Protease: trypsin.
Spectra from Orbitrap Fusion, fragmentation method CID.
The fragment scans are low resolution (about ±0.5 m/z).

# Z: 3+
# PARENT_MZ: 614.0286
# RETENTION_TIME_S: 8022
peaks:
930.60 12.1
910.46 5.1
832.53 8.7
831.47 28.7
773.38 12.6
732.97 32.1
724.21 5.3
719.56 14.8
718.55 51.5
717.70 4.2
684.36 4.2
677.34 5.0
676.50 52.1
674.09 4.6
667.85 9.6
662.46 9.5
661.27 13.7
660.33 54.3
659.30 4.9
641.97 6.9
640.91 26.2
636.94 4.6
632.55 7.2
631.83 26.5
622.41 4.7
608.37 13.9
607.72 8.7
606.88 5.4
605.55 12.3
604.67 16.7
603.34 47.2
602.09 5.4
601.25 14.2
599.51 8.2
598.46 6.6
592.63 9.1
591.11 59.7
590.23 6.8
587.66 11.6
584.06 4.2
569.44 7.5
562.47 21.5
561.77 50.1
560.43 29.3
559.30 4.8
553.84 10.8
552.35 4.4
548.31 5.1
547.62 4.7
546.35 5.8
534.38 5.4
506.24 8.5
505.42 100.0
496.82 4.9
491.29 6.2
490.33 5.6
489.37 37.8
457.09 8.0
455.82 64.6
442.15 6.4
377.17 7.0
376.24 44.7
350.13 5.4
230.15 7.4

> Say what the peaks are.
ion	m/z
y1	376.24
y1 iso1	377.17
b5++	455.82
y2	489.37
y2 iso1	490.33
b6++	505.42
y8++	534.38
y3	560.43
b7++	561.77
y9++	591.11
b8-H2O++	603.34
p-H2O+++	608.37
b9-H2O++	631.83
b9++	640.91
b3	660.33
b3 iso1	661.27
b10++	676.50
y5	718.55
y5 iso1	719.56
b11++	732.97
b4	773.38
y6	831.47
y6 iso1	832.53
b5	910.46
y7	930.60

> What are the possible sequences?
[TMT6plex]-WEDIHVITGALK[TMT6plex], confident, 98%